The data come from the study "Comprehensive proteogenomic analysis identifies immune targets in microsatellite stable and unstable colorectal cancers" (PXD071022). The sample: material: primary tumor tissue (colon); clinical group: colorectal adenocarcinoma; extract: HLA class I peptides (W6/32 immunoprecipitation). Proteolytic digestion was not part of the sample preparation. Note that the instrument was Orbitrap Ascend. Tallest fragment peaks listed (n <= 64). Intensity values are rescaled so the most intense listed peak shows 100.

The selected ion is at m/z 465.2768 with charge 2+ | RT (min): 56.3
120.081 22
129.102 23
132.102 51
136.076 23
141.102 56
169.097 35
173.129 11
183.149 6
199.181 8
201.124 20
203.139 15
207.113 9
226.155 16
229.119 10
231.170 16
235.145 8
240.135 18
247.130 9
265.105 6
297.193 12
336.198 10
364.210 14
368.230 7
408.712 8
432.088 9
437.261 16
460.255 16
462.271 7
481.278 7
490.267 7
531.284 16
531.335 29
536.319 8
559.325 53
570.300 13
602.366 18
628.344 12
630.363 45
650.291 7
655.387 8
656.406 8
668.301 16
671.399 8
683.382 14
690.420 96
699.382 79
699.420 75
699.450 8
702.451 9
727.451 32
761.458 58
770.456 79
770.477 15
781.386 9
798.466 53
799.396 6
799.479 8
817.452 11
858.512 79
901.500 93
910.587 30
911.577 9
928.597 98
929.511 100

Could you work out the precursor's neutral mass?
The neutral mass is 928.539 Da, from (m/z − 1.00728) × 2.

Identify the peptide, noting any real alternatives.
APAPKAYVL (prob. 0.99)

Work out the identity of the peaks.
- 132.102: y1
- 136.076: immonium Y
- 141.102: a2
- 169.097: b2
- 231.170: y2
- 240.135: b3
- 297.193: int. APK
- 368.230: int. APKA
- 460.255: int. PKAY
- 462.271: int. KAYV
- 536.319: b6
- 559.325: int. PKAYV
- 628.344: int. PAPKAY
- 690.420: y6
- 699.382: b7
- 761.458: y7
- 858.512: y8

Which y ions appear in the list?
y1, y2, y6, y7 and y8.